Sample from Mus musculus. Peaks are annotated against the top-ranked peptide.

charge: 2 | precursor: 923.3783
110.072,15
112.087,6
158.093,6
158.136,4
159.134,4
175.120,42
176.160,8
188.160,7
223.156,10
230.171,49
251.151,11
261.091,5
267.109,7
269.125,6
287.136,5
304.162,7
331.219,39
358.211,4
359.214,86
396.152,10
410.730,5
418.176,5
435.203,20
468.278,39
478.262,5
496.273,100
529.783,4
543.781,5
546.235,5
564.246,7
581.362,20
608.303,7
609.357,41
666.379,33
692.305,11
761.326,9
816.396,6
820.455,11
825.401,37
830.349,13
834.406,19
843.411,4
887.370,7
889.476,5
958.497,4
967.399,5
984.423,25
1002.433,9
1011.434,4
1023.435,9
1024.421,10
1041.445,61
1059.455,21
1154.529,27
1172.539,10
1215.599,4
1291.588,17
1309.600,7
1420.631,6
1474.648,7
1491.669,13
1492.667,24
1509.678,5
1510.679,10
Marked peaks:
110.072 immonium H
112.087 immonium R-NH3
158.093 y1-NH3
175.120 y1
223.156 int HL-CO
230.171 whole tag
251.151 int HL
261.091 int EM
287.136 y2-NH3
304.162 y2
331.219 a1
359.214 b1
410.730 b6²⁺
418.176 y3-NH3
435.203 y3
468.278 a2
478.262 b2-H2O
496.273 b2
546.235 y4-H2O
564.246 y4
581.362 a3
609.357 b3
666.379 b4
692.305 y5
761.326 y6-H3PO4
820.455 b6
889.476 b7-H3PO4
Best hit: (tmt)-EHLGPGS(ph)S(ph)QEMER
Reliability: 99%
Modified residues: a TMT 6/10/11-plex tag on the N-terminus, phosphorylation on S7 and phosphorylation on S8
Calculated monoisotopic mass: 1844.7368 Da
Protein: Secretogranin-2 (Scg2, Q03517)
Organism: Mus musculus